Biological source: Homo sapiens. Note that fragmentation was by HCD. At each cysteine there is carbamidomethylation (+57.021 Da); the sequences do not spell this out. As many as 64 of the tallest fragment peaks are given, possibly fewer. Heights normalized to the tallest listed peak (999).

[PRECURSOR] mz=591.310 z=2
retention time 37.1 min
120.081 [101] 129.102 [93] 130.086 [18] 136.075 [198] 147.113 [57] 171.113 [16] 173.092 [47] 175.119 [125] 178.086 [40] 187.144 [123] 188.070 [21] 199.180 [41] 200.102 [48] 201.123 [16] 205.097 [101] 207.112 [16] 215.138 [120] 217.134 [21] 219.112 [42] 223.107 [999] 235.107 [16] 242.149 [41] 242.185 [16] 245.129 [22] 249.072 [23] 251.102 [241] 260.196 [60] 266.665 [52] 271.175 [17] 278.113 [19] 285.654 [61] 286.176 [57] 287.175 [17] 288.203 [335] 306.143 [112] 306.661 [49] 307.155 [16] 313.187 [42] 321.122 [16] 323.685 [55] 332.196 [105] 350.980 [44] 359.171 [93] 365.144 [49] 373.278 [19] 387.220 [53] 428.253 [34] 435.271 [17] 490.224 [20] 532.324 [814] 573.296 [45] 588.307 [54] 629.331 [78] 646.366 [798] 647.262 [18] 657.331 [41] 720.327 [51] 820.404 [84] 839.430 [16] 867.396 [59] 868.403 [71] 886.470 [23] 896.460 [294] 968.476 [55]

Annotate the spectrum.
175.119 is y1 +R, 288.203 is y2 +L, 435.271 is y3 +F, 532.324 is y4 +P, 266.665 is y4²⁺, 646.366 is y5 +N, 323.685 is y5²⁺, 896.460 is y7 +SY, 271.175 is y2-NH3, 217.134 is internal PF-CO, 223.107 is internal SY-CO, 245.129 is internal PF, 251.102 is internal SY, 278.113 is internal YN, 359.171 is internal NPF, 365.144 is internal SYN, 120.081 is Imm-F, 136.075 is Imm-Y

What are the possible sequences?
1. ERSYNPFLR (prob. 0.90)

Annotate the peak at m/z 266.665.
m/z 266.665 is y4²⁺: the last 4 residues (PFLR), charge 2+.

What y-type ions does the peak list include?
y1, y2, y3, y4, y5 and y7.

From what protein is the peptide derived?
Probable thioesterase PNKD (PNKD, Q8N490), residues 336 to 344.